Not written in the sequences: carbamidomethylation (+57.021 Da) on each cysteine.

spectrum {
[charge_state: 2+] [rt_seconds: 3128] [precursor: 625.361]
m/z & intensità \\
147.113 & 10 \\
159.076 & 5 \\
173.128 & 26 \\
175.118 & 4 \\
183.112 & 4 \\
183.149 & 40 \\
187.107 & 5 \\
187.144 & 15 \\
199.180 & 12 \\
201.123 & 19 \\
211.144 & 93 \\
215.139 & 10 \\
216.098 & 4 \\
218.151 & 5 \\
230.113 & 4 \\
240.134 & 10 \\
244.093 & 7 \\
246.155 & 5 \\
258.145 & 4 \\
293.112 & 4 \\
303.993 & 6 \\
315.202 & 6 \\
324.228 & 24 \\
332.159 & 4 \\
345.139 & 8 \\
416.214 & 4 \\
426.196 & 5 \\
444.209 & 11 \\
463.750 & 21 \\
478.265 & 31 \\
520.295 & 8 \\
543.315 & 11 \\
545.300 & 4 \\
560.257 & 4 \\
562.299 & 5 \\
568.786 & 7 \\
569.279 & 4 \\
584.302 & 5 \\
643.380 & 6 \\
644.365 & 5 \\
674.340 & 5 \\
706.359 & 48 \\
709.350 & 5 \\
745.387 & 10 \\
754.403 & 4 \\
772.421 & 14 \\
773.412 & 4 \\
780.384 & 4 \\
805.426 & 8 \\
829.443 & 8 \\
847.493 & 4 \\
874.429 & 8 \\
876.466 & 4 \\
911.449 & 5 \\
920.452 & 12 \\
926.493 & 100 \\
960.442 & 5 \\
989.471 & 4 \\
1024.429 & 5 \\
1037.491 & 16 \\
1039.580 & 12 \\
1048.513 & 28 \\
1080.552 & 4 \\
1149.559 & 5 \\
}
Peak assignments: y1 +K (147.113), y2 +A (218.151), y5 +PEV (543.315), y6 +T (644.365), y7 +Q (772.421), y8 +G (829.443), y9 +P (926.493), y9 2+ (463.750), y10 +L (1039.580), y10 2+ (520.295), b2 +PL (211.144), b3 +L (324.228), y2-NH3 (201.123), y7-H2O (754.403), a2 (183.149), internal QT (230.113)
Putative peptide: PLLPGQTPEVAK [0.99]
Modified residues: none; Monoisotopic mass: 1248.7078 Da; Backbone bonds with an ion: 8 of 11; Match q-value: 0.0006; From protein: Protein NDRG2 (NDRG2, Q3ZBA8); Protein positions: 14-25; Taxon: Bos taurus; Order taken from the database: P1-L2, P8-V10

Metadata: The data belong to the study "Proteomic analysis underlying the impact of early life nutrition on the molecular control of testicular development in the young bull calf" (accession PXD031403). The sample originates from Bos taurus. Experimental condition: material: testes parenchyma. The digesting enzyme was trypsin. The mass spectrometer used was Q Exactive, with HCD as the fragmentation method.